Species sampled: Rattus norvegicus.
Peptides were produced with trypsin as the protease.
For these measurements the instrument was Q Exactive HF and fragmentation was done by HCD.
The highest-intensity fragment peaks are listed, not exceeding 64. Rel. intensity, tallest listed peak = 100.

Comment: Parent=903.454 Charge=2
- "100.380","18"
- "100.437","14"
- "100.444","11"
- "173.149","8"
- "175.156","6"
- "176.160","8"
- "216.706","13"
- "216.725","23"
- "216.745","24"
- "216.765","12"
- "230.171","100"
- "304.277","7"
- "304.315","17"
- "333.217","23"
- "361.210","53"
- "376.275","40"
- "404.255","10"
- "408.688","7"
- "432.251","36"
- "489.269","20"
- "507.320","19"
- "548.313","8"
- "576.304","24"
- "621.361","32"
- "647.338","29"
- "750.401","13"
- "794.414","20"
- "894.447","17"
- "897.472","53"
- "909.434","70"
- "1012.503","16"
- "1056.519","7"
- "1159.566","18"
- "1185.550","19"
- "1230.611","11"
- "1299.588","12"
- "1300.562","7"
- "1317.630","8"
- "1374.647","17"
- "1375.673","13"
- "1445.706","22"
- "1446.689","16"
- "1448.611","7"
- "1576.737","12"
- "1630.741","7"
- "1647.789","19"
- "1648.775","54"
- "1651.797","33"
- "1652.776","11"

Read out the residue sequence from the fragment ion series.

The precursor m/z of 903.454 at charge 2+ translates to a neutral mass of 1804.893 Da.

y series, read from the C-terminus, beginning at water plus a proton (19.018):
y1 376.275: +357.257 = K(+229.16)
y2 507.320: +131.045 = M
y3 621.361: +114.041 = N
y4 750.401: +129.040 = E
y5 897.472: +147.071 = F
y6 1012.503: +115.031 = D
y7 1159.566: +147.063 = F
y8 1230.611: +71.045 = A
y9 1317.630: +87.019 = S
y10 1374.647: +57.017 = G
From the end of the y ladder to the whole peptide (MH+): 431.25 = a mass that would fit A + M, or T + T, after taking off the terminal +229.16

b ions: N-terminus first, starting mass one proton (1.007):
b1 361.210: +360.203 = M with the terminal +229.16
b2 432.251: +71.041 = A
b3 489.269: +57.018 = G
b4 576.304: +87.035 = S
b5 647.338: +71.034 = A
b6 794.414: +147.076 = F
b7 909.434: +115.020 = D
b8 1056.519: +147.085 = F
b9 1185.550: +129.031 = E
b10 1299.588: +114.038 = N
Spacing between the final b ion and MH+ minus water: 488.30 = a mass that would fit K(+229.16) + M

The matched sequence, [TMT6plex]-MAGSAFDFENMK[TMT6plex], has a theoretical mass of 1804.889 Da.

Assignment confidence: almost certain
Peak assignments: 230.171 (cleaved tag), 333.217 (a1), 361.210 (b1), 376.275 (y1), 404.255 (a2), 432.251 (b2), 489.269 (b3), 507.320 (y2), 576.304 (b4), 621.361 (y3), 647.338 (b5), 750.401 (y4), 794.414 (b6), 894.447 (parent-H2O^2), 897.472 (y5), 909.434 (b7), 1012.503 (y6), 1056.519 (b8), 1159.566 (y7), 1185.550 (b9), 1230.611 (y8), 1299.588 (b10), 1317.630 (y9), 1374.647 (y10), 1445.706 (y11)